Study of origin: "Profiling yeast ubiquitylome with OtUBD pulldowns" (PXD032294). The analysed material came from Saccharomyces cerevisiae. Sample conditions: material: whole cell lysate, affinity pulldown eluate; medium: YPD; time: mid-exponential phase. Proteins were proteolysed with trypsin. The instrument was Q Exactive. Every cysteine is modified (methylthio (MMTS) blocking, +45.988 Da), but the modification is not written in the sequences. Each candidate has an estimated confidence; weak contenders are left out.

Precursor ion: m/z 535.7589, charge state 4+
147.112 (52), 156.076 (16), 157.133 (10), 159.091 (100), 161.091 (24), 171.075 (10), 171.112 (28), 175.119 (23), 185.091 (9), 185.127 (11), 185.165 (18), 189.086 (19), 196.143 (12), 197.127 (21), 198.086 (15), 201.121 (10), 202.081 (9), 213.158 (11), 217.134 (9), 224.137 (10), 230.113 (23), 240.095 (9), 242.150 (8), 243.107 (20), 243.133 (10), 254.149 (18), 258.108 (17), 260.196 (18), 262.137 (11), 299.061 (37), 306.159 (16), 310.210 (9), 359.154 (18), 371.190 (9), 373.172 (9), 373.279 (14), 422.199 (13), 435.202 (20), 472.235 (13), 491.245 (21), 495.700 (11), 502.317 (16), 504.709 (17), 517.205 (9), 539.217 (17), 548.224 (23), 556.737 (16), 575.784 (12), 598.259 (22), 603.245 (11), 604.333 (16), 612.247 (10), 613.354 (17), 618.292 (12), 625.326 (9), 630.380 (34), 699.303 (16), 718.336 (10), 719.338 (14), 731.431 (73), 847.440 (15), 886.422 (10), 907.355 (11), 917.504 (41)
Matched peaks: y1 = 147.112, y2 = 260.196, y3 = 373.279, y4 = 502.317, y5 = 630.380, y6 = 731.431, y7 = 917.504, b2 = 189.086, b10 2+ = 504.709, b11 2+ = 548.224, b12 2+ = 612.247, y5-NH3 = 613.354, b2-H2O = 171.075, b3-H2O = 258.108, b10-H2O 2+ = 495.700, b11-H2O 2+ = 539.217, b12-H2O 2+ = 603.245, a2 = 161.091, internal SN = 202.081, internal TQ = 230.113, internal EL = 243.133, internal TQE = 359.154, internal QEL = 371.190, internal TQEL = 472.235, Imm-W = 159.091
Shortlist: {"TSSAHHEGSNSQWTQELLK": "confident"}
Mods: none
Calculated monoisotopic mass: 2138.9981 Da
Precursor error: +3.9 ppm
Bond coverage: 10 of 18
Species: Saccharomyces cerevisiae
Observed mass: 2139.006 Da
Stretches of unproven order: T1-S2, S3-N10